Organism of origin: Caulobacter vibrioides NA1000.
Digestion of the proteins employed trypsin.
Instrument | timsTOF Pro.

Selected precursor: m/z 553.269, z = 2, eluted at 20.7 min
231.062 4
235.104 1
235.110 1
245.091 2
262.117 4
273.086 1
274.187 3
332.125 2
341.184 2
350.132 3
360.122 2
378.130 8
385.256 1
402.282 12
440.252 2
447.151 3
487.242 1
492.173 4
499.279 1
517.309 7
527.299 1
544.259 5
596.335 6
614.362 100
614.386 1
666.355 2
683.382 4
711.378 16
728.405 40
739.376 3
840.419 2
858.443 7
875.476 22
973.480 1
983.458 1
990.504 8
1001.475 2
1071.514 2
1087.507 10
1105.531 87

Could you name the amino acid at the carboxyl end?
R, arginine.

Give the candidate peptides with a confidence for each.
DDFNPDKVR
Est. probability: 0.99
Runners-up: none

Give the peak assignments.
{"b2": 231.062, "FN internal": 262.117, "y2": 274.187, "PDK internal": 341.184, "a3": 350.132, "b3-H2O": 360.122, "b3": 378.130, "y3-NH3": 385.256, "y3": 402.282, "PDKV internal": 440.252, "y8-NH3^2": 487.242, "b4": 492.173, "y4": 517.309, "prec-H2O^2": 544.259, "y5": 614.362, "y6-NH3": 711.378, "y6": 728.405, "y7-NH3": 858.443, "y7": 875.476, "y8-NH3": 973.480, "y8": 990.504, "prec": 1105.531}

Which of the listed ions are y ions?
y2, y3, y4, y5, y6, y7 and y8.

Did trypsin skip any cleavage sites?
Number missed: 1, directly after K7.